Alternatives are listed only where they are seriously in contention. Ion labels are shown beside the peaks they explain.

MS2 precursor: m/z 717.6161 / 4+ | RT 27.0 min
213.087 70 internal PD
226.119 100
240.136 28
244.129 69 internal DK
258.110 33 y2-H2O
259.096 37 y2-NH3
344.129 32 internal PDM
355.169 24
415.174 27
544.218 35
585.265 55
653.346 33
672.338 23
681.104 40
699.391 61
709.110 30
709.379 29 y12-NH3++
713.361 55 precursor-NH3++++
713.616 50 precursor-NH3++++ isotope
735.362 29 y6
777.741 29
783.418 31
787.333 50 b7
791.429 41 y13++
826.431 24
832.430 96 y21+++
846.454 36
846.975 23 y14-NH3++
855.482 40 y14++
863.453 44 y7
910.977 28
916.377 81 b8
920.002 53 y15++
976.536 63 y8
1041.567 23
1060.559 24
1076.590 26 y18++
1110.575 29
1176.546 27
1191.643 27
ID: [Acetyl]-SDKPDMAEIEKFDKSKLKKTETQE
Estimated confidence: 90%
Modified residues: acetylation on the N-terminus
Formula: C123H203N31O45S
Share of listed intensity explained: 56%
Bonds covered: 10 of 23
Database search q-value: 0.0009
Precursor neutral mass: 2866.435 Da

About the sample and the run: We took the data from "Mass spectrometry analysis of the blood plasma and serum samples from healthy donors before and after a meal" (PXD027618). The biological source of the sample is Homo sapiens. Sample details: material: blood serum; clinical group: healthy; extract: endogenous peptides (below 10 kDa ultrafiltrate, C18 desalted). These peptides were analyzed without prior protease digestion. Instrument = Q Exactive HF.